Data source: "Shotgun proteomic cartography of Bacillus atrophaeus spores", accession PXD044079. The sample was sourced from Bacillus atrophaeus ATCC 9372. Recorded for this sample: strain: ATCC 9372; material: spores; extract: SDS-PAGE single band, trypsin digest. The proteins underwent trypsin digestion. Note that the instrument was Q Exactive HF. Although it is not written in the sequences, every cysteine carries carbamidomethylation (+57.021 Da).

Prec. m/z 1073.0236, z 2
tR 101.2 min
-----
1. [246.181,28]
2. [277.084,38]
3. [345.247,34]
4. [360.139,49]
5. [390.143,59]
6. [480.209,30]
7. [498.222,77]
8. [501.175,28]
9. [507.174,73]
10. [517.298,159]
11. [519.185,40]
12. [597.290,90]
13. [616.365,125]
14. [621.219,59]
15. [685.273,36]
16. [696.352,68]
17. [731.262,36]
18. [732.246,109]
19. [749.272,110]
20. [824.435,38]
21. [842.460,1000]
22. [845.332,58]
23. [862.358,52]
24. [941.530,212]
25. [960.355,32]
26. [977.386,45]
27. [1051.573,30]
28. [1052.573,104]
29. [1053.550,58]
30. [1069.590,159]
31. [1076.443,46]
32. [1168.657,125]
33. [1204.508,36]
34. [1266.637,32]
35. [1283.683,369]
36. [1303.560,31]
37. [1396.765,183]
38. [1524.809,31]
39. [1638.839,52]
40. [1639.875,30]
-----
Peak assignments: y2 = 246.18, y3 = 345.25, y5 = 517.30, y6 = 616.37, y8 = 842.46, y9 = 941.53, y10 = 1069.59, y11 = 1168.66, y12 = 1283.68, y13 = 1396.77, y14 = 1524.81, b3 = 360.14, b4 = 507.17, b5 = 621.22, b6 = 749.27, b7 = 862.36, b8 = 977.39, b9 = 1076.44, b10 = 1204.51, b11 = 1303.56, y10-H2O = 1051.57, y10-NH3 = 1052.57, y12-NH3 = 1266.64, b6-CH4SO = 685.27, b6-H2O = 731.26, b6-NH3 = 732.25, b7-NH3 = 845.33, b8-NH3 = 960.36, int. EM(+15.99) = 277.08, int. M(+15.99)NQ = 390.14, int. PEVGD = 498.22, int. EM(+15.99)NQ = 519.19, int. PEVGDV = 597.29
Peptide candidates:
- TEEM(+15.99)NQIDVQVPEVGDVVK (prob. 0.99)
Elemental formula: C90H149N23O35S
Monoisotopic mass: 2144.0307 Da
Matched intensity: 92%
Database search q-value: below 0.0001
Source protein: 30S ribosomal protein S1 (rpsA, A0ABN3ZBF6)
Taxon: Bacillus atrophaeus